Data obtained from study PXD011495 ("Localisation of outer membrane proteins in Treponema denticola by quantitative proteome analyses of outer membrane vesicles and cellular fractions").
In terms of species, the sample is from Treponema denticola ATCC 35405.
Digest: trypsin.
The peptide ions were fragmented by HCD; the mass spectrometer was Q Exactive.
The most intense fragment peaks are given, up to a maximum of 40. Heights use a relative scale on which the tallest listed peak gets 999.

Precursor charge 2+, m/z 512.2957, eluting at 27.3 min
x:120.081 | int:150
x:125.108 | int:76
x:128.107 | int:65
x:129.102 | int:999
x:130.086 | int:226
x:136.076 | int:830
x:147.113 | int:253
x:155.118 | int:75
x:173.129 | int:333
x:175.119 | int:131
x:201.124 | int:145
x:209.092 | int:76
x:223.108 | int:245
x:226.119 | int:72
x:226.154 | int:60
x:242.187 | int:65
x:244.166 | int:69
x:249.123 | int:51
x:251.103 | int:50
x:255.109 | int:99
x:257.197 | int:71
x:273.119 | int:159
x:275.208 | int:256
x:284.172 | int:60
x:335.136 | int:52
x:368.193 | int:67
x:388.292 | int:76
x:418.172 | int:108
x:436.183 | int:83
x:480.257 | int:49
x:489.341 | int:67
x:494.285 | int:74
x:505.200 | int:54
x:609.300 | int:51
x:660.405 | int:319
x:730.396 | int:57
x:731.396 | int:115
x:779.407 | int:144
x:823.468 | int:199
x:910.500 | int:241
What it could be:
#1 LSYGNTIKK	0.99
Modifications: none | Precursor error: +0.8 ppm | Explained intensity: 75% | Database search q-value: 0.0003 | Measured neutral mass: 1022.577 Da | Residues the ladder does not order: G4-N5
Assigned peaks:
x:120.081 | int:150 | annotation:?
x:125.108 | int:76 | annotation:?
x:128.107 | int:65 | annotation:?
x:129.102 | int:999 | annotation:y1-H2O
x:130.086 | int:226 | annotation:y1-NH3
x:136.076 | int:830 | annotation:Imm-Y
x:147.113 | int:253 | annotation:y1
x:155.118 | int:75 | annotation:?
x:173.129 | int:333 | annotation:a2
x:175.119 | int:131 | annotation:?
x:201.124 | int:145 | annotation:b2
x:209.092 | int:76 | annotation:?
x:223.108 | int:245 | annotation:int. SY-CO
x:226.119 | int:72 | annotation:?
x:226.154 | int:60 | annotation:?
x:242.187 | int:65 | annotation:int. IK
x:244.166 | int:69 | annotation:?
x:249.123 | int:51 | annotation:?
x:251.103 | int:50 | annotation:int. SY
x:255.109 | int:99 | annotation:int. GNT-H2O
x:257.197 | int:71 | annotation:y2-H2O
x:273.119 | int:159 | annotation:int. GNT
x:275.208 | int:256 | annotation:y2
x:284.172 | int:60 | annotation:?
x:335.136 | int:52 | annotation:int. YGN
x:368.193 | int:67 | annotation:?
x:388.292 | int:76 | annotation:y3
x:418.172 | int:108 | annotation:?
x:436.183 | int:83 | annotation:int. YGNT
x:480.257 | int:49 | annotation:?
x:489.341 | int:67 | annotation:y4
x:494.285 | int:74 | annotation:?
x:505.200 | int:54 | annotation:?
x:609.300 | int:51 | annotation:?
x:660.405 | int:319 | annotation:y6
x:730.396 | int:57 | annotation:?
x:731.396 | int:115 | annotation:?
x:779.407 | int:144 | annotation:?
x:823.468 | int:199 | annotation:y7
x:910.500 | int:241 | annotation:y8